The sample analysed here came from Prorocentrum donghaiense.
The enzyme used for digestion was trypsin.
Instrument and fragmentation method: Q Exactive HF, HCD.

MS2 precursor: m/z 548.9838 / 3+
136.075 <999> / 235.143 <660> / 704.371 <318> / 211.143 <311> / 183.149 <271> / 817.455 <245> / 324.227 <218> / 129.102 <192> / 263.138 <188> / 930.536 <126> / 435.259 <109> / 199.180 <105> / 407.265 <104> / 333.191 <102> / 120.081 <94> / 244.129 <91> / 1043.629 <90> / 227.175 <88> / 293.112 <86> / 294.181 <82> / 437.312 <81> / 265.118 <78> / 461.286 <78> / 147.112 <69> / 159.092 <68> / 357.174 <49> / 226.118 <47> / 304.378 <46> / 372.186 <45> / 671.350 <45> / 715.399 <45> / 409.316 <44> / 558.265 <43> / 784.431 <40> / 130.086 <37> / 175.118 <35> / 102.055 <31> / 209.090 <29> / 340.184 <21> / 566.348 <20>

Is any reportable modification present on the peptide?
No, there is none to report.

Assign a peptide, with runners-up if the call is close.
VYEPLLLLGADKWK - 0.99

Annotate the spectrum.
147.112 [y1]; 333.191 [y2]; 461.286 [y3]; 704.371 [y6]; 817.455 [y7]; 930.536 [y8]; 1043.629 [y9]; 263.138 [b2]; 715.399 [b6]; 129.102 [y1-H2O]; 130.086 [y1-NH3]; 235.143 [a2]; 183.149 [internal-PL-CO]; 199.180 [internal-LL-CO]; 211.143 [internal-PL]; 227.175 [internal-LL]; 244.129 [internal-DK]; 265.118 [internal-YE-CO]; 293.112 [internal-YE]; 324.227 [internal-PLL]; 340.184 [internal-EPL]; 357.174 [internal-LGAD]; 372.186 [internal-GADK]; 437.312 [internal-PLLL]; 102.055 [imm E]; 136.075 [imm Y]; 159.092 [imm W]

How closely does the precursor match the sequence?
The expected m/z is 548.9835, making the error +0.5 ppm.

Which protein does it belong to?
PDZ domain-containing protein (PCOR1329_LOCUS12230, A0ABN9QIG8, Prorocentrum cordatum), residues 56 to 69 (shared; other genes: 1).